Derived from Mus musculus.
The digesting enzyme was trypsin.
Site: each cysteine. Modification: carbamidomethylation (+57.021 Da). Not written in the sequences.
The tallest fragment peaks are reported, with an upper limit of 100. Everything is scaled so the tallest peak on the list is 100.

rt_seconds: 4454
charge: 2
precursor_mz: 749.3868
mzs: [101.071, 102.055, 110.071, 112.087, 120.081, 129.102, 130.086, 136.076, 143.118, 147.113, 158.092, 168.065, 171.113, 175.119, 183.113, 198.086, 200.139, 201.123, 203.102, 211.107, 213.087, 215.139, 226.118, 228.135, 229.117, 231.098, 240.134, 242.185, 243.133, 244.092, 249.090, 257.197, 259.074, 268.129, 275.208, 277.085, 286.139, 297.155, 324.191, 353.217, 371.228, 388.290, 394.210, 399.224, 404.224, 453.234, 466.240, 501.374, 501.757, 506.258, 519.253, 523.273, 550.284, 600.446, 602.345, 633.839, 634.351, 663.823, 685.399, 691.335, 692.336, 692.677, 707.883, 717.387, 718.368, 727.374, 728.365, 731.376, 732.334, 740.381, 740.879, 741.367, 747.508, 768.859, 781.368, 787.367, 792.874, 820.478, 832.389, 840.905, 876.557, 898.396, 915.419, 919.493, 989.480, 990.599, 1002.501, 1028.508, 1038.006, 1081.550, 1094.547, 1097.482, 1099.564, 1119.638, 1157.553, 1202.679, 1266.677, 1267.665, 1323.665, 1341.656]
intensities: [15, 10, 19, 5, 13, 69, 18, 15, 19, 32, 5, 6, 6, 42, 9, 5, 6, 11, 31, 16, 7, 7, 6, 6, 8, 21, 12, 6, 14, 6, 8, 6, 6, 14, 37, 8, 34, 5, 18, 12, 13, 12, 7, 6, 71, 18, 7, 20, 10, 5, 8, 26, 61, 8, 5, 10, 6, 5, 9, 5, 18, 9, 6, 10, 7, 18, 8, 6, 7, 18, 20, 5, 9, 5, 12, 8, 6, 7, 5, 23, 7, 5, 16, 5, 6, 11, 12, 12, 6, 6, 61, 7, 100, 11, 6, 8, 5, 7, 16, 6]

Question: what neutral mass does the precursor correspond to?
Taking the proton mass 1.00728 off the m/z and then multiplying by 2 gives 1496.759 Da.

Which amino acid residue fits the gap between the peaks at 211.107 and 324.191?
The interval measures 113.084 and matches leucine or isoleucine (L/I), residue mass 113.084.

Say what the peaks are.
m/z 404.224: y3
m/z 1094.547: b9
m/z 175.119: y1
m/z 523.273: y8^2
m/z 740.879: precursor-NH3^2
m/z 453.234: b4
m/z 740.381: precursor-H2O^2
m/z 324.191: b3
m/z 211.107: b2
m/z 1323.665: b11
m/z 915.419: y7-NH3
m/z 101.071: Imm-Q
m/z 1028.508: y8-NH3
m/z 102.055: Imm-E
m/z 183.113: a2
m/z 787.367: y6-NH3
m/z 519.253: y4
m/z 1157.553: y9-NH3
m/z 112.087: Imm-R-NH3
m/z 158.092: y1-NH3

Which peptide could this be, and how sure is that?
1. [-17.0265]-QVLEIQREDTQR	99%

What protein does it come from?
Lipase maturation factor 1 (Lmf1, Q3U3R4), residues 342 to 353.